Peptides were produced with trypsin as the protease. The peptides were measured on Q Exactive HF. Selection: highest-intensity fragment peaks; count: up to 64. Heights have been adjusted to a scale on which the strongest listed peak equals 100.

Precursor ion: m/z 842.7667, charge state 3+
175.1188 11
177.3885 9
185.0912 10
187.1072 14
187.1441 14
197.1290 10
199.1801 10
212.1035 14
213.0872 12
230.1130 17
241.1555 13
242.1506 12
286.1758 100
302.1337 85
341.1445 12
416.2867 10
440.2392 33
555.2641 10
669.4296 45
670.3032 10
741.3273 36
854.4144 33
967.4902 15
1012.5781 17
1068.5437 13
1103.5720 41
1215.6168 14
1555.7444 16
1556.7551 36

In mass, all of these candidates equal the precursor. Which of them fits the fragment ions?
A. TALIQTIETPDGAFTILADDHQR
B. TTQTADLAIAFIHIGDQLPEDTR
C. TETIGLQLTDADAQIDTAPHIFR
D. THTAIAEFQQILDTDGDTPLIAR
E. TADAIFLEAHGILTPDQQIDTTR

A = TALIQTIETPDGAFTILADDHQR. Matching the b and y ions to the spectrum gives 11 for A, 2 for B, 1 for C, 1 for D and 1 for E.

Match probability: 99%
Assignments:
y1	175.1188
y3	440.2392
y4	555.2641
y5	670.3032
y6	741.3273
y7	854.4144
y8	967.4902
y9	1068.5437
y10	1215.6168
y14	1555.7444
b3	286.1758
b21-H2O(2+)	1103.5720
int. PD-CO	185.0912
int. QT-H2O	212.1035
int. PD	213.0872
int. QT	230.1130
int. IQ	242.1506
int. PDGA	341.1445